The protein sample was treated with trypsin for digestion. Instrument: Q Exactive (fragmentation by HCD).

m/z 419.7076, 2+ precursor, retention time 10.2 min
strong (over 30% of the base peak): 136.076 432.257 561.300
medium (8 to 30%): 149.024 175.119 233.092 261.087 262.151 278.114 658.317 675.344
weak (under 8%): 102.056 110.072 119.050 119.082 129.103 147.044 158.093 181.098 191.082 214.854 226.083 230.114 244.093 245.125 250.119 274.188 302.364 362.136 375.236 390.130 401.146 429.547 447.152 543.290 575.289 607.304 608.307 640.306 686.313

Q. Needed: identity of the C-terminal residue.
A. R, arginine.

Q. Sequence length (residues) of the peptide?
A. Residue count: 7.

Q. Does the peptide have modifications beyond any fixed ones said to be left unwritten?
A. None.

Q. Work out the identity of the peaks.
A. 136.076: immonium Y, 561.300: y5, 432.257: y4, 675.344: y6, 658.317: y6-NH3, 262.151: y2, 278.114: b2, 261.087: b2-NH3, 175.119: y1, 543.290: y5-H2O, 375.236: y3, 245.125: y2-NH3, 250.119: a2, 447.152: b4-NH3, 244.093: int. NE, 390.130: b3-NH3, 158.093: y1-NH3, 102.056: immonium E, 226.083: int. NE-H2O

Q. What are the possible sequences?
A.
* YNEGISR | very strong, 99%

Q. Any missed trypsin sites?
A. No missed cleavages.

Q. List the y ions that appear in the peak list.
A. y1, y2, y3, y4, y5 and y6.